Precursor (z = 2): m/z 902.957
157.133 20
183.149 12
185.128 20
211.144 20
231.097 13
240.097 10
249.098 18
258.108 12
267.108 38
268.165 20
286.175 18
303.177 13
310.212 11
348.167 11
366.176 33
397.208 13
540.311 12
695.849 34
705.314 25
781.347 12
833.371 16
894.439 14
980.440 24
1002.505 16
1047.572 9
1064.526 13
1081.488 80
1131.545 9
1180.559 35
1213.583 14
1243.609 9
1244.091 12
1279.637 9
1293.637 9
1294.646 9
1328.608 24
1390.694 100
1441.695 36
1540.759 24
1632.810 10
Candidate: AITEPLVTFQGETENR (99%)
Molecular formula: C78H125N21O28
Calculated mass: 1803.9003 Da
Explained intensity: 59%
Protein's organism: Homo sapiens
Peaks accounted for: y6+ at 705.31, y7+ at 833.37, y8+ at 980.44, y9+ at 1081.49, y10+ at 1180.56, y11+ at 1293.64, y12+ at 1390.69, y12++ at 695.85, b2+ at 185.13, b3+ at 286.18, b3-H2O+ at 268.17, b4-H2O+ at 397.21, a2+ at 157.13, precursor-NH3++ at 894.44, int(PL-CO) at 183.15, int(PL) at 211.14, int(TE) at 231.10, int(PLV) at 310.21, y11+ isotope at 1294.65
Probably co-isolated: EHVIDAFRPDVTSSSF (2+, m/z 903.94): b2+ at 267.11, b3+ at 366.18, y11+ at 1213.58, b11+ at 1279.64, y12+ at 1328.61, y13+ at 1441.70, y14+ at 1540.76

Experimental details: The sample analysed here came from Homo sapiens. Recorded for this sample: strain: HEK293T; material: virus-like particles; genotype: GAG-TANK bait. Fragmentation was done with HCD.